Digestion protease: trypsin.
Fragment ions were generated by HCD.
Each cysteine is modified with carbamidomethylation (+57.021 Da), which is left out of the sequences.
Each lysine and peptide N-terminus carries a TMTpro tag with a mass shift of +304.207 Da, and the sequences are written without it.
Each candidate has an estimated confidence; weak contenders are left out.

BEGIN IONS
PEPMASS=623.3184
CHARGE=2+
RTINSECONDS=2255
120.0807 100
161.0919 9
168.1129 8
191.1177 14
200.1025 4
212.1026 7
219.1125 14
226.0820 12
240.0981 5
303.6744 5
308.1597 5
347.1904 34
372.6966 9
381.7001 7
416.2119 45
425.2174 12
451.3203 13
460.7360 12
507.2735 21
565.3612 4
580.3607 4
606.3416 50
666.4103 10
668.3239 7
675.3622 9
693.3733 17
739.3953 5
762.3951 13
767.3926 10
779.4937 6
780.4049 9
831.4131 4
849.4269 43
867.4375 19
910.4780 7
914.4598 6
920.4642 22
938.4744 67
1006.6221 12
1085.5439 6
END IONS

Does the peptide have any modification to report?
No, none to report.

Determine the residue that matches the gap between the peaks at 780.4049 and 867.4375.
It works out to 87.0326, which fits serine (S) (residue mass 87.0320).

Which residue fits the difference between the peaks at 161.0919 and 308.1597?
A residue mass of 147.0684, that of phenylalanine (F), matches the observed gap of 147.0678.

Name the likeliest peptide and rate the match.
SDVSSSAFAA
Reliability: 0.99

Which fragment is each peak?
immonium F: 120.0807
b_7: 938.4744
b_3: 606.3416
b_6-H2O: 849.4269
b_7-H2O: 920.4642
b_2: 507.2735
b_6: 867.4375
b_4: 693.3733
int AF: 219.1125
int AF-CO: 191.1177
b_5-H2O: 762.3951
b_4-H2O: 675.3622
b_5: 780.4049
y_2: 161.0919
a_7: 910.4780
b_8: 1085.5439
y_3: 308.1597

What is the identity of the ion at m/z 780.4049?
The peak at m/z 780.4049 is assigned to b_5, which represents the first 5 residues (SDVSS), charge 1+.

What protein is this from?
Huntingtin (Htt, P42859), residues 438 to 447.

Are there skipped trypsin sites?
No missed cleavages.

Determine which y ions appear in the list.
y2 and y3.